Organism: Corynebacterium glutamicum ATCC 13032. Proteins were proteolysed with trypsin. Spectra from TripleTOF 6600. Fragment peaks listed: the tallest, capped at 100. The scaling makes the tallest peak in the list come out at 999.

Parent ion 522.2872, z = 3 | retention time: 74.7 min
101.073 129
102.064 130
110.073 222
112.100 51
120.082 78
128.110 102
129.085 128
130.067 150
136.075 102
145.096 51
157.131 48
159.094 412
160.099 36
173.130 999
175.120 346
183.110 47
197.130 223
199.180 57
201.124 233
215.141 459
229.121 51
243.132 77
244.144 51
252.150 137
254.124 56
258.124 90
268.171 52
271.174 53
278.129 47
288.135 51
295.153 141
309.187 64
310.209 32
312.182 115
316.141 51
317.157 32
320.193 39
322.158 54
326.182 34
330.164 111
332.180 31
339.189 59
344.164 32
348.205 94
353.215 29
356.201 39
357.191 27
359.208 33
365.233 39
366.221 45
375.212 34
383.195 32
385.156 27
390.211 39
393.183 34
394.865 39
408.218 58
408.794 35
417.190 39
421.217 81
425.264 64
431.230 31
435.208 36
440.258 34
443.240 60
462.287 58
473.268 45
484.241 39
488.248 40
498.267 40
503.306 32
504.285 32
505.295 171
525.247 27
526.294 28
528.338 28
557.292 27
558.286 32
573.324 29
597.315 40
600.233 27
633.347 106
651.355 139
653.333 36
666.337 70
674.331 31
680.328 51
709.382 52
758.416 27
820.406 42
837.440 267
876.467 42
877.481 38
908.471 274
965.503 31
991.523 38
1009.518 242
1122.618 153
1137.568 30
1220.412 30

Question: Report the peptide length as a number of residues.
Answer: Number of residues: 13.

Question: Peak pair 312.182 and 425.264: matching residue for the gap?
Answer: The gap is 113.082, which matches leucine or isoleucine (L/I), residue mass 113.084.

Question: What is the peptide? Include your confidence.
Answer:
1) TVEILTAWEPLHR | 99%

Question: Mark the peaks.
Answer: 110.073 imm H, 159.094 imm W, 160.099 imm W M+1, 173.130 a2, 175.120 y1, 183.110 b2-18, 197.130 internal LT-18, 201.124 b2, 215.141 internal LT, 258.124 internal AW, 295.153 y2-17, 312.182 y2, 326.182 y5^2+, 330.164 b3, 348.205 internal PLH, 425.264 y3, 505.295 y4-17, 633.347 y5-18, 651.355 y5, 820.406 y6-17, 837.440 y6, 908.471 y7, 991.523 y8-18, 1009.518 y8, 1122.618 y9

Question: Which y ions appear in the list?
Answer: y1, y2, y3, y5, y6, y7, y8 and y9.